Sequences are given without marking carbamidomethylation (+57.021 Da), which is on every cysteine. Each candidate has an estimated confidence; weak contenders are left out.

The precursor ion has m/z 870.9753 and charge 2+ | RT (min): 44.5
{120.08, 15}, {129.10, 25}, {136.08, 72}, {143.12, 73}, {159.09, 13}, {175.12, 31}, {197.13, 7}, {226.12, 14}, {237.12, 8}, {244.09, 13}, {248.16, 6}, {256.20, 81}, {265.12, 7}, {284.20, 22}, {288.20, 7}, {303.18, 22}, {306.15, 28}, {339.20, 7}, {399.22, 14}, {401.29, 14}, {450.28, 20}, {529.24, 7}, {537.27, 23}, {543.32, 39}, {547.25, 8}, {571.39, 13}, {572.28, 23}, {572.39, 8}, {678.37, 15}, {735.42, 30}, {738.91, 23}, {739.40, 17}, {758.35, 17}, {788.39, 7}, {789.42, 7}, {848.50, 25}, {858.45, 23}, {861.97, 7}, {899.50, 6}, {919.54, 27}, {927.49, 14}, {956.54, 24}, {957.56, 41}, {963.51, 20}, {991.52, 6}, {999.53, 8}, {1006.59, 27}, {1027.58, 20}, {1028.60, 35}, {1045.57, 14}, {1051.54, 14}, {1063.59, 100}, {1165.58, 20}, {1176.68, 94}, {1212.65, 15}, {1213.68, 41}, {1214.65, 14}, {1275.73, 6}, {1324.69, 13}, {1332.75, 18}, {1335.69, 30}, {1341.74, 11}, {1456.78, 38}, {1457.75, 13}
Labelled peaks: y1 +R (175.12) | y3 +KF (450.28) | y6 +GLD (735.42) | y7 +L (848.50) | y8 +A (919.54) | y9 +S (1006.59) | y10 +G (1063.59) | y11 +L (1176.68) | y12 +V (1275.73) | y13 +G (1332.75) | y15^2+ +GS (738.91) | b2 +YT (265.12) | y10-H2O (1045.57) | b6-H2O (547.25) | a2 (237.12) | precursor-H2O^2+ (861.97) | internal-LGL (284.20) | internal-LGLD (399.22) | immonium F (120.08) | immonium Y (136.08)
Peptide call: YTGSGVLGSALGLDKFR, near certain, 99%
PTMs: none
Monoisotopic mass: 1739.9206 Da
Precursor error: +8.8 ppm
Backbone bonds with an ion: 11 of 16

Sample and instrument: The sample material stems from Burkholderia sp. H5.7(2011). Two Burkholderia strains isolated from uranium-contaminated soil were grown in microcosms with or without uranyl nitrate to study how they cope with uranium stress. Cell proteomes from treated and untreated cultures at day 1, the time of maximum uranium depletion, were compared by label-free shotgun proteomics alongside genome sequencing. Recorded for this sample: strain: SRS-46; genome: SAMN08567954; material: cells; treatment: untreated (no uranium); dose: 0 µM uranium; time: 1 day; medium: 4 M medium with 0.04% yeast extract. Proteins were cut into peptides with trypsin. MS used: Q Exactive.